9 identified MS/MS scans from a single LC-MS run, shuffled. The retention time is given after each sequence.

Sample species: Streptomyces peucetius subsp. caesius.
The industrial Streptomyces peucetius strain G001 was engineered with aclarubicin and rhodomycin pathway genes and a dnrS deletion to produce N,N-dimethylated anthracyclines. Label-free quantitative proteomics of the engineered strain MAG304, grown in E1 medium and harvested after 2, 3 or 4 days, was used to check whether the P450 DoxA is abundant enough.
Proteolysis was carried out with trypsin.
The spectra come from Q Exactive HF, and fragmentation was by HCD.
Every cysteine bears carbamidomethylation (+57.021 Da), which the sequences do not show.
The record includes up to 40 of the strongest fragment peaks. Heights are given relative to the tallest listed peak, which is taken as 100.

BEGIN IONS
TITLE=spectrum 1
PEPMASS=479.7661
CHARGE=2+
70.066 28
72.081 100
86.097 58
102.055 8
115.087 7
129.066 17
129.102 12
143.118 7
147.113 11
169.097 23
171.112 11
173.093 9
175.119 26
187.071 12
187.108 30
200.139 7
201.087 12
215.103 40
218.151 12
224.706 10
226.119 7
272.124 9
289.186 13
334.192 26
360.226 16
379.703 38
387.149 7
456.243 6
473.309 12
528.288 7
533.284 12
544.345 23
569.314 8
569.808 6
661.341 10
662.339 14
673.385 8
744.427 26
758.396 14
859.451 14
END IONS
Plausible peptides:
1. VDAEAIAAAK: confident
Peaks accounted for:
  72.081 imm(V)
  86.097 imm(L/I)
  215.103 b2
  187.108 a2
  744.427 y8
  544.345 y6
  360.226 y4
  859.451 y9
  289.186 y3
  201.087 int AE
  218.151 y2
  129.102 y1-H2O
  473.309 y5
  187.071 int DA
  147.113 y1
  173.093 int AE-CO
  272.124 int AEA
  102.055 imm(E)
  673.385 y7
  387.149 int DAEA
  200.139 y2-H2O
Recorded at 27.2 min

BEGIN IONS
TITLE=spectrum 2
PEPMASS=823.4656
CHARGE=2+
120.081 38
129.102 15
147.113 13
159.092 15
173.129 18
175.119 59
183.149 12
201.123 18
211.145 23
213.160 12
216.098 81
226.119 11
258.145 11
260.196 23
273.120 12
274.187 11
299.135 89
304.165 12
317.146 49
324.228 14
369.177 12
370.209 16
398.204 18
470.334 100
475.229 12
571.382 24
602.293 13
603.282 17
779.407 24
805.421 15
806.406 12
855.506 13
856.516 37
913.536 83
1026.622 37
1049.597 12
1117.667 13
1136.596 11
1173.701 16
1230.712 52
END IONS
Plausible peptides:
1. TNTVGFIGGVETPLIK: confident
Peaks accounted for:
  470.334 y4
  299.135 b3-H2O
  913.536 y9
  216.098 b2
  1230.712 y12
  317.146 b3
  120.081 imm(F)
  856.516 y8
  1026.622 y10
  571.382 y5
  211.145 int PL
  260.196 y2
  398.204 b4-H2O
  201.123 int TV
  173.129 int TV-CO
  603.282 b6-NH3
  129.102 y1-H2O
  324.228 int PLI
  147.113 y1
  602.293 b6-H2O
  304.165 int VGF
  183.149 int PL-CO
  258.145 int TVG
Recorded at 57.0 min

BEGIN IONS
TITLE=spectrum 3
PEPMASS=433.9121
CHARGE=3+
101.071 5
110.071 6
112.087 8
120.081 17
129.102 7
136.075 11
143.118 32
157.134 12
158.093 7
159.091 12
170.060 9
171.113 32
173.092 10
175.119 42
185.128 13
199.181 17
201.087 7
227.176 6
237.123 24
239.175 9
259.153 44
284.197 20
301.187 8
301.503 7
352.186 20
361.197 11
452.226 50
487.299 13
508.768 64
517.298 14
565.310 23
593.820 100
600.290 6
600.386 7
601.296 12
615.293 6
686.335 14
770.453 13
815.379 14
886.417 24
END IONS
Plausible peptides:
1. LGLLAEADRWR: confident
Peaks accounted for:
  593.820 y10++
  508.768 y8++
  452.226 y7++
  259.153 y3++
  175.119 y1
  171.113 b2
  143.118 a2
  886.417 y7-NH3
  565.310 y9++
  352.186 y5++
  284.197 b3
  199.181 int LL-CO
  815.379 y6-NH3
  517.298 y3
  686.335 y5-NH3
  185.128 int LA
  159.091 imm(W)
  157.134 int LA-CO
  361.197 y2
  173.092 int AE-CO
  112.087 imm(R-NH3)
  201.087 int AE
  158.093 y1-NH3
  615.293 y4-NH3
  227.176 int LL
Recorded at 47.9 min

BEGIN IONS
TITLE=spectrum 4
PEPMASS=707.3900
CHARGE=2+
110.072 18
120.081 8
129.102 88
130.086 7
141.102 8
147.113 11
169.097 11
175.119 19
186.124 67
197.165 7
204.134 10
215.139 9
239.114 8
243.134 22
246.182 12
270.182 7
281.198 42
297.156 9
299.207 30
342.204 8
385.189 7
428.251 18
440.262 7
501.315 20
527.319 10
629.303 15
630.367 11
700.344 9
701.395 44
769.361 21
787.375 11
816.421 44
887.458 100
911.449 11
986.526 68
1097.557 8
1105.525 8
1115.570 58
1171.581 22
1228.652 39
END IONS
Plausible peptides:
1. GKLEVADAEAALAR: confident
Peaks accounted for:
  887.458 y9
  986.526 y10
  186.124 b2
  1115.570 y11
  816.421 y8
  701.395 y7
  281.198 b3-H2O
  1228.652 y12
  299.207 b3
  243.134 int LE
  501.315 y5
  175.119 y1
  428.251 b4
  169.097 b2-NH3
  527.319 b5
  215.139 int LE-CO
  342.204 int LEV
  1097.557 y11-H2O
Probably mixed in: HTFSGVASVESSSGEAFHVGK, charge 3, m/z 707.34; its peaks: y1 147.113, y2 204.134, b2 239.114, y4 440.262, b6 629.303, b7 700.344, b8 787.375, y11 1105.525
Recorded at 38.4 min

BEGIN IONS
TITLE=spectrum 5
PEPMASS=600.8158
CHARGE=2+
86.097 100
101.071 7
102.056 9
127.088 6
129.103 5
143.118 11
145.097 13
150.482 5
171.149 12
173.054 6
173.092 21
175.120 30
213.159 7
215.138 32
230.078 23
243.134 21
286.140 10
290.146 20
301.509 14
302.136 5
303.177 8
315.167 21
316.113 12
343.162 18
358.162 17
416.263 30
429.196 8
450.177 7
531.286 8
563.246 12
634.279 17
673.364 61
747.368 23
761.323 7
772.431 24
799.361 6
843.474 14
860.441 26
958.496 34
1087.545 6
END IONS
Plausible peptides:
1. IEDAVAADLAGR: confident
Peaks accounted for:
  86.097 imm(L/I)
  673.364 y7
  958.496 y10
  215.138 a2
  175.120 y1
  416.263 y4
  772.431 y8
  243.134 b2
  358.162 b3
  843.474 y9
  316.113 int EDA
  286.140 int DAV
  102.056 imm(E)
  531.286 y5
  303.177 y3
  429.196 b4
  1087.545 y11
Recorded at 36.9 min

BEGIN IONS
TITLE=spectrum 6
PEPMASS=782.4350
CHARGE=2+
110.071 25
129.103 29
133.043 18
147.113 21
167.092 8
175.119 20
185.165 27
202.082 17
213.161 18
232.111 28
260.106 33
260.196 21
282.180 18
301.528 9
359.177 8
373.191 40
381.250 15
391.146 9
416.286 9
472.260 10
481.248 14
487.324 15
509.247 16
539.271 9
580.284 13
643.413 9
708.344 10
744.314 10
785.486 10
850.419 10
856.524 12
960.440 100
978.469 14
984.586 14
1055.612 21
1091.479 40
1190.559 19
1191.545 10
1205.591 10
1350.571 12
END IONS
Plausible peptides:
1. SNIGHAQAAAGVAGVIK: confident
Peaks accounted for:
  129.103 y1-H2O
  110.071 imm(H)
  260.196 y2
  147.113 y1
  1055.612 y12
  202.082 b2
  509.247 b5
  487.324 y5
  481.248 a5
  978.469 b11
  984.586 y11
  580.284 b6
  856.524 y10
  850.419 b9
  708.344 b7
  785.486 y9
  1205.591 b14
  643.413 y7
  416.286 y4
  539.271 b12++
Probably mixed in: IVCVMPENTSQER, charge 2, m/z 781.87; its peaks: y1 175.119, b2 213.161, b3 373.191, b4 472.260, y8 960.440, y9 1091.479, y11 1350.571
Recorded at 33.1 min

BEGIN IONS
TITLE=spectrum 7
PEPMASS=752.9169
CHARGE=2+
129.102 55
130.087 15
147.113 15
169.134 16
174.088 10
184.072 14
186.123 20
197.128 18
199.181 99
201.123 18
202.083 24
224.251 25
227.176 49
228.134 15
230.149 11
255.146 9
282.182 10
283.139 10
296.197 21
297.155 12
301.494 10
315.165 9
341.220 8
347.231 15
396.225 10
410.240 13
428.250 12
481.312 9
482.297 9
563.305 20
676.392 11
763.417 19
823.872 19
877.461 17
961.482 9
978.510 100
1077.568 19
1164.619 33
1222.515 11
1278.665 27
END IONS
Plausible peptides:
1. ILNSVTNSLTDTVK: confident
Peaks accounted for:
  978.510 y9
  199.181 a2
  129.102 y1-H2O
  227.176 b2
  1164.619 y11
  1278.665 y12
  202.083 int NS
  563.305 y5
  1077.568 y10
  763.417 y7
  201.123 int VT
  877.461 y8
  228.134 int LN
  147.113 y1
  347.231 y3
  130.087 y1-NH3
  184.072 int NS-H2O
  410.240 b4-H2O
  297.155 int LNS-H2O
  428.250 b4
  676.392 y6
  174.088 int NS-CO
  315.165 int LNS
  961.482 y9-NH3
  341.220 b3
Recorded at 43.8 min

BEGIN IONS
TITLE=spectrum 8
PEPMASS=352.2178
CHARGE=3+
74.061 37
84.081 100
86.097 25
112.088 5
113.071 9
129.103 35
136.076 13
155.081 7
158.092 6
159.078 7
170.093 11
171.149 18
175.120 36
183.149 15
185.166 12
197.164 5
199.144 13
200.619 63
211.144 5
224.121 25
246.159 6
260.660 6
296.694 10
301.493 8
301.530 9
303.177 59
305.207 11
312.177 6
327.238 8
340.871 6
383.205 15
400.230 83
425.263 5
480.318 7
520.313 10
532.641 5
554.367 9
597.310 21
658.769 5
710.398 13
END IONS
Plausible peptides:
1. KVVLGGTPGAR: confident
Peaks accounted for:
  84.081 imm(K-NH3)
  400.230 y4
  200.619 y4++
  303.177 y3
  74.061 imm(T)
  175.120 y1
  86.097 imm(L/I)
  597.310 y7-H2O
  171.149 int VV-CO
  383.205 y4-NH3
  199.144 int VV
  710.398 y8-H2O
  554.367 b6
  327.238 b3
  159.078 int GT
  155.081 int PG
  480.318 b5-NH3
  158.092 y1-NH3
  246.159 y2
  112.088 imm(R-NH3)
  211.144 b2-NH3
Recorded at 23.1 min

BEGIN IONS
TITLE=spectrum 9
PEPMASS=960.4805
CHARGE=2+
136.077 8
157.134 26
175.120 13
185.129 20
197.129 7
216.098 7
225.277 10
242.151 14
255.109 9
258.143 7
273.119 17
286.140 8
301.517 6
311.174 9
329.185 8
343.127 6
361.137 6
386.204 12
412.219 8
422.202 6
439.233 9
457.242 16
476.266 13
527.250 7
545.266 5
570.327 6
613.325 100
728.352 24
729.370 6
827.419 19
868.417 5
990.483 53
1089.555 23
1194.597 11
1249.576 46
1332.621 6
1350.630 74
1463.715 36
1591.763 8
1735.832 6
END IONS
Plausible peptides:
1. AIGSQLTCVYVDHGLMR: confident
Peaks accounted for:
  613.325 y5
  1350.630 y11
  990.483 y8
  1249.576 y10
  1463.715 y12
  157.134 a2
  728.352 y6
  1089.555 y9
  185.129 b2
  827.419 y7
  273.119 int GSQ
  457.242 b5
  242.151 b3
  476.266 y4
  175.120 y1
  386.204 int IGSQ
  439.233 b5-H2O
  255.109 int GSQ-H2O
  311.174 b4-H2O
  136.077 imm(Y)
  1591.763 y13
  329.185 b4
  258.143 int IGS
  216.098 int SQ
  1332.621 y11-H2O
  1735.832 y15
  570.327 b6
  868.417 y15++
Recorded at 48.2 min